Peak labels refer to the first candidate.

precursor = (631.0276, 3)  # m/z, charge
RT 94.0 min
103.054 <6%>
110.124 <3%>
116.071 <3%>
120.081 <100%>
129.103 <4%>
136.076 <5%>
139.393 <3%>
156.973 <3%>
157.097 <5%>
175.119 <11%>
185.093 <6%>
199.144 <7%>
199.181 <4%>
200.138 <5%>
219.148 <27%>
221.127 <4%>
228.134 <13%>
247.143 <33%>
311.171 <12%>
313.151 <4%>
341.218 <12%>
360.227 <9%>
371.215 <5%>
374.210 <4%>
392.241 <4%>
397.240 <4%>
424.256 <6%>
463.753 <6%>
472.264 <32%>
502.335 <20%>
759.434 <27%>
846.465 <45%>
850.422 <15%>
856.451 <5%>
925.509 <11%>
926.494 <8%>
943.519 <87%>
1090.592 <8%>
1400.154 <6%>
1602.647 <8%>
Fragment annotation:
175.119  y1
502.335  y4
759.434  y6
846.465  y7
943.519  y8
472.264  y8++
1090.592  y9
247.143  b2
360.227  b3
371.215  y6-H2O++
925.509  y8-H2O
926.494  y8-NH3
463.753  y8-NH3++
219.148  a2
157.097  internal PS-CO
185.093  internal PS
200.138  internal LN-CO
228.134  internal LN
313.151  internal PSQ
341.218  internal LLN
120.081  immonium F
Possible peptides:
1. FVLLNLTFPSQETIIR	firm
Modifications: none; Chemical formula: C89H143N21O24; Precursor mass error: -0.3 ppm; Backbone bonds with an ion: 8 of 15; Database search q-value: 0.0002

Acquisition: Organism: Drosophila melanogaster. The protease used was trypsin. Instrument used: Q Exactive.